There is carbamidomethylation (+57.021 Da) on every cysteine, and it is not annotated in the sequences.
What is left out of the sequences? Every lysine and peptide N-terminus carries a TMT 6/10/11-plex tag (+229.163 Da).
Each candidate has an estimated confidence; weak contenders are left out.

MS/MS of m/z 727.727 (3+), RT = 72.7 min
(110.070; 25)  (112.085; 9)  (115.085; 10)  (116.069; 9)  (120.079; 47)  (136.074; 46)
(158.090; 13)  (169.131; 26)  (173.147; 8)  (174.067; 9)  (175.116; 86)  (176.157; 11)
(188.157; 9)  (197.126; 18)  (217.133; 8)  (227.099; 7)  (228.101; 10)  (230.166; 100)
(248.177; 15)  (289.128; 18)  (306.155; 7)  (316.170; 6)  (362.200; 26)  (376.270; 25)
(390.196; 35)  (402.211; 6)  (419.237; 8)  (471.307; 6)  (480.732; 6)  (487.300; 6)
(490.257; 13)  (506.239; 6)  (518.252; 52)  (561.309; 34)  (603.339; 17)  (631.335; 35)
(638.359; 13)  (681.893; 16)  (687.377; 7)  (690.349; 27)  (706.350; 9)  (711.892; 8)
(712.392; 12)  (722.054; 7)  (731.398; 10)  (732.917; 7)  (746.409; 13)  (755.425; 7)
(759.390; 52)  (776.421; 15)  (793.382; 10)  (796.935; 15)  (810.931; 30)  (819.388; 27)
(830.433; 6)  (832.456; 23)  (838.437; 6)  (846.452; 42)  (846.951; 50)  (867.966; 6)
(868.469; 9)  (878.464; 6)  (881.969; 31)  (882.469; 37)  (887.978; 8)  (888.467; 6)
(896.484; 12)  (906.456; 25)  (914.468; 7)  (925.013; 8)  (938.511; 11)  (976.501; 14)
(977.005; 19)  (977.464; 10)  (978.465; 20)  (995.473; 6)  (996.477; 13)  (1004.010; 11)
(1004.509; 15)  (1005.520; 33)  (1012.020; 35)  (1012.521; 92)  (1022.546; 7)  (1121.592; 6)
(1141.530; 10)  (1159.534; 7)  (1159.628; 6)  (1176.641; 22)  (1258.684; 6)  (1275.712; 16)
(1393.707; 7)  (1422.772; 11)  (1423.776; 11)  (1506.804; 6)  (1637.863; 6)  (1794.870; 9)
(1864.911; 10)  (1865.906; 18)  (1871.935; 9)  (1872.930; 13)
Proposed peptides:
- CQLQFVKEEAALMR (confidence 99%)
Molecular formula: C90[13C]8H163N23[15N]2O26S2
Monoisotopic mass: 2180.1852 Da
Cleavages seen: 13 of 13
Protein match: Microtubule cross-linking factor 3 (Mtcl3, Q6NZL0)
Protein positions: 525-538
Residues whose order the peaks leave open: none
Annotation: 112.085 (immonium R-NH3), 120.079 (immonium F), 158.090 (y1-NH3), 175.116 (y1), 230.166 (tag ion), 289.128 (y2-NH3), 306.155 (y2), 362.200 (a1), 390.196 (b1), 402.211 (y3-NH3), 419.237 (y3), 487.300 (int(KE)), 490.257 (a2), 518.252 (b2), 561.309 (y5), 603.339 (a3), 631.335 (b3), 638.359 (y9^2), 681.893 (b7^2), 687.377 (int(KEEA)), 690.349 (y6), 711.892 (y10^2), 712.392 (y10^2 13C), 722.054 (parent-NH3^3), 731.398 (a4), 746.409 (b8^2), 759.390 (b4), 810.931 (b9^2), 819.388 (y7), 832.456 (y12^2), 846.452 (b10^2), 846.951 (b10^2 13C), 878.464 (a5), 881.969 (b11^2), 882.469 (b11^2 13C), 887.978 (y13-NH3^2), 896.484 (y13^2), 906.456 (b5), 938.511 (b12^2), 1005.520 (b6), 1159.628 (y8-NH3), 1176.641 (y8), 1258.684 (y9-NH3), 1275.712 (y9), 1422.772 (y10), 1423.776 (y10 13C)

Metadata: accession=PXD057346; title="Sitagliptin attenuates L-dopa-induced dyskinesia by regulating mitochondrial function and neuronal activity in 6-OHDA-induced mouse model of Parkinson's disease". Sample species: Mus musculus. Sample details: run type: fraction series; material: striatum; mixed conditions: vehicle + L-dopa and sitagliptin + L-dopa; fraction: fraction 11. The proteins underwent trypsin digestion. Instrument: Orbitrap Exploris 240 (fragmentation by HCD).